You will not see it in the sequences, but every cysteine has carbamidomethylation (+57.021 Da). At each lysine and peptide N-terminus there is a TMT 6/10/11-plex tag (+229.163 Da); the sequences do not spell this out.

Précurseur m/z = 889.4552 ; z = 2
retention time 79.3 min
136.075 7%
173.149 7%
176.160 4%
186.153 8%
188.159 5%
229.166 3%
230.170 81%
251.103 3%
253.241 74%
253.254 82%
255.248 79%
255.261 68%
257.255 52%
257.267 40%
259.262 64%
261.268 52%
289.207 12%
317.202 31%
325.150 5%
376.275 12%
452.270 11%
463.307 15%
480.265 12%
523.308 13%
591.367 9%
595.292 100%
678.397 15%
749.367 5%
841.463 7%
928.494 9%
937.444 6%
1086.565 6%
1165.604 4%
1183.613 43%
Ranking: {"SYDPGTSYSQSK": "99%"}
Mods: only the fixed ones | Cleavages seen: 11 of 11 | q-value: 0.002 | From protein: Uncharacterized protein (MGAL_10B083027, A0A8B6GMW0) | Termini: one end was not made by the enzyme | Residues the ladder does not order: none
Ions assigned: 136.075: Y immonium | 230.170: tag ion | 289.207: a1 | 317.202: b1 | 376.275: y1 | 452.270: a2 | 463.307: y2 | 480.265: b2 | 591.367: y3 | 595.292: b3 | 678.397: y4 | 749.367: b5 | 841.463: y5 | 928.494: y6 | 937.444: b7 | 1086.565: y8 | 1165.604: y9-H2O | 1183.613: y9

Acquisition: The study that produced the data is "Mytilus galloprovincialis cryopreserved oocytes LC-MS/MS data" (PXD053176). Organism of origin: Mytilus galloprovincialis. Experimental condition: material: oocytes; multiplexed conditions: seawater control, DMSO 1.5 M, ethylene glycol 1.5 M, each cryoprotectant with flash freezing or monitored slow freezing; fraction: 3. The protein sample was treated with trypsin for digestion. The instrument in this experiment was LTQ Orbitrap Elite.